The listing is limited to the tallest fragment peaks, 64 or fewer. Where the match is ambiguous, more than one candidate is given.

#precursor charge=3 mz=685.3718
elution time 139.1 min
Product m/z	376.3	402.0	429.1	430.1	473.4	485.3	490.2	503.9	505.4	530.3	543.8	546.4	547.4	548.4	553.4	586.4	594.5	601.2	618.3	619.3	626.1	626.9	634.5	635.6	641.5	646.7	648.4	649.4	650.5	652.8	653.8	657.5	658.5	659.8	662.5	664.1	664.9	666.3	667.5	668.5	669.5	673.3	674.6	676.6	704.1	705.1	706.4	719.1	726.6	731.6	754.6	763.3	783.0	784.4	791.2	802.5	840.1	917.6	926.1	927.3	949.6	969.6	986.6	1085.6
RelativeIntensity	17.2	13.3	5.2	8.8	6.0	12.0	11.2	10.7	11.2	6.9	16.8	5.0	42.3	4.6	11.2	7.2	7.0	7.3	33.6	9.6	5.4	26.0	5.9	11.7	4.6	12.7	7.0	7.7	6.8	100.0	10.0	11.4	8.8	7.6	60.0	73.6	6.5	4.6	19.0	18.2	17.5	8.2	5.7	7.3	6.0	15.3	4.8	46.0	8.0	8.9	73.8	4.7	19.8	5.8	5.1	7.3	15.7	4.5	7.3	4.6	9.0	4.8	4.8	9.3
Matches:
#1 (tmt)-EHGPENIVM(ox)AIAGNK(tmt) (prob. 99%)
PTMs: a TMT 6/10/11-plex tag on the N-terminus, oxidation on M9 and a TMT 6/10/11-plex tag on K15; Calculated monoisotopic mass: 2053.1032 Da; Precursor error: -4.7 ppm; Share of listed intensity explained: 44%; Backbone bonds with an ion: 8 of 14; Measured neutral mass: 2053.094 Da; Order not fixed by the main ion series: E1-I7
Assigned peaks:
754.6,b12^2
662.5,b10^2
719.1,b11^2
547.4,y3
618.3,y4
626.9,b9^2
783.0,b13^2
376.3,y1
840.1,b14^2
402.0,y6^2
553.4,b8^2
490.2,y2
503.9,b7^2
619.3,y4 13C
949.6,y7
802.5,y6
530.3,y3-NH3
473.4,y2-NH3
548.4,y3 13C

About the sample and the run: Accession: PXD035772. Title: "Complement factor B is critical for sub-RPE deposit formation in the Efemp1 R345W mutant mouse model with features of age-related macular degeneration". Organism: Mus musculus. Digestion of the proteins employed trypsin. The measurements used Orbitrap Fusion Lumos as the mass spectrometer and CID for fragmentation. Fragment m/z values are accurate only to about 0.5.